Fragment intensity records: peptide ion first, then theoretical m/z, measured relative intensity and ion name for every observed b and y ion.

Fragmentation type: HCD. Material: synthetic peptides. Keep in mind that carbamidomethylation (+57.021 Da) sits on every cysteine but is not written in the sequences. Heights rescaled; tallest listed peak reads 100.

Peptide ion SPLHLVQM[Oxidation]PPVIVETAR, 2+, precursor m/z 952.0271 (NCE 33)
175.119,12[y1] 185.092,5[b2] 246.156,4[y2] 298.176,3[b3] 347.204,8[y3] 435.235,44[b4] 476.246,6[y4] 548.319,52[b5]
575.315,7[y5] 647.388,32[b6] 688.399,6[y6] 775.446,20[b7] 803.443,19[y14++] 884.520,6[y8] 922.482,23[b8] 981.573,100[y9]
1128.608,15[y10] 1256.667,27[y11] 1355.735,23[y12] 1468.819,10[y13] 1605.878,5[y14]

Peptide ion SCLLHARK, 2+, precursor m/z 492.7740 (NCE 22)
147.113,14[y1] 248.070,61[b2] 303.214,12[y2] 361.154,72[b3] 369.243,25[y6++] 374.251,43[y3] 419.721,32[b7++] 449.258,21[y7++]
474.238,25[b4] 511.310,100[y4] 611.297,21[b5] 624.394,69[y5] 682.334,8[b6] 737.478,74[y6] 838.435,14[b7]

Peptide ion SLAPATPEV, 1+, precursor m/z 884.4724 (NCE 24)
272.160,2[b3] 344.182,47[y3] 369.213,2[b4] 440.250,4[b5] 445.229,14[y4] 541.298,84[b6] 613.319,100[y6] 638.351,1[b7]
684.356,21[y7] 767.393,4[b8]

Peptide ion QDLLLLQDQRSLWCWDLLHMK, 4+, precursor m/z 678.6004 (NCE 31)
147.113,57[y1] 244.093,72[b2] 278.153,43[y2] 357.177,66[b3] 415.212,71[y3] 470.261,33[b4] 471.747,16[y7++] 528.296,48[y4]
551.762,24[y8++] 583.345,22[b5] 591.629,5[y13+++] 612.341,5[b10++] 641.380,71[y5] 644.802,17[y9++] 655.857,22[b11++] 672.657,28[y15+++]
696.429,16[b6] 710.352,41[y16+++] 748.047,14[y17+++] 756.407,100[y6] 805.438,5[b13++] 822.911,7[y12++] 823.436,19[y19+++] 942.487,97[y7]
944.453,74[y14++] 1008.483,74[y15++] 1065.025,40[y16++] 1102.517,47[y8] 1121.567,16[y17++] 1288.597,7[y9]

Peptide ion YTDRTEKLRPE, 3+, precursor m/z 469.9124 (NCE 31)
148.060,6[y1] 245.113,3[y2] 265.118,3[b2] 321.700,2[y5++] 401.214,3[y3] 514.298,12[y4] 514.796,12[y8++] 572.309,36[y9++]
582.312,1[b9++] 622.833,100[y10++] 642.393,4[y5] 766.337,3[b6]

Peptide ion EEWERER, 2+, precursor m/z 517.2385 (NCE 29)
175.119,58[y1] 259.092,16[b2] 295.156,3[y4++] 304.162,15[y2] 388.196,100[y5++] 445.172,2[b3] 452.717,76[y6++] 460.263,17[y3]
574.214,5[b4] 589.305,5[y4] 730.315,9[b5] 775.385,8[y5] 859.358,40[b6]

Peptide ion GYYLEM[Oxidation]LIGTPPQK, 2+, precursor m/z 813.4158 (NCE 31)
147.113,3[y1] 221.092,9[b2] 275.171,2[y2] 372.224,11[y3] 384.155,20[b3] 469.277,100[y4] 497.239,3[b4] 570.325,6[y5]
626.282,1[b5] 627.346,22[y6] 740.430,15[y7] 773.317,2[b6] 853.514,8[y8] 886.401,4[b7] 999.486,1[b8] 1000.550,7[y9]
1129.592,9[y10] 1242.676,4[y11]

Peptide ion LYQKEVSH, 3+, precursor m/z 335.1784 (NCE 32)
156.077,100[y1] 243.109,70[y2] 300.161,4[y5++] 342.177,19[y3] 471.220,23[y4] 599.315,26[y5]

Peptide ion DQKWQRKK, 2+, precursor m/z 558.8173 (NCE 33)
147.113,16[y1] 244.093,20[b2] 275.208,7[y2] 372.188,3[b3] 373.227,7[y5++] 431.309,9[y3] 437.275,24[y6++] 485.764,9[b7++]
501.304,29[y7++] 558.267,10[b4] 559.367,30[y4] 745.447,100[y5] 842.427,6[b6] 873.542,37[y6] 970.522,10[b7]

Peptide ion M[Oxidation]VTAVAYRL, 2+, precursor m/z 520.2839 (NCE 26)
247.111,33[b2] 288.203,2[y2] 348.159,13[b3] 419.196,6[b4] 451.266,8[y3] 454.737,3[b8++] 518.264,4[b5] 522.303,29[y4]
589.301,1[b6] 621.372,24[y5] 692.409,32[y6] 793.457,100[y7] 892.525,6[y8]

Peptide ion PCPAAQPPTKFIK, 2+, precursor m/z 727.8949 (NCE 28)
147.113,6[y1] 258.091,91[b2] 426.181,6[b4] 497.218,6[b5] 598.300,6[b11++] 599.353,62[y11++] 625.276,19[b6] 654.842,9[b12++]
679.368,19[y12++] 830.513,66[y7] 958.572,6[y8] 1029.609,12[y9] 1197.699,100[y11]

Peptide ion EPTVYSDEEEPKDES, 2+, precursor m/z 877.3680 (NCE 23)
427.219,13[b4] 575.267,100[y5] 590.282,9[b5] 664.262,9[y11++] 704.310,17[y6] 713.796,4[y12++] 760.325,4[b13++] 764.320,4[y13++]
812.847,4[y14++] 824.847,13[b14++] 833.352,9[y7] 962.395,9[y8] 1077.422,13[y9] 1164.454,52[y10] 1179.469,13[b10] 1327.517,57[y11]
1426.586,4[y12]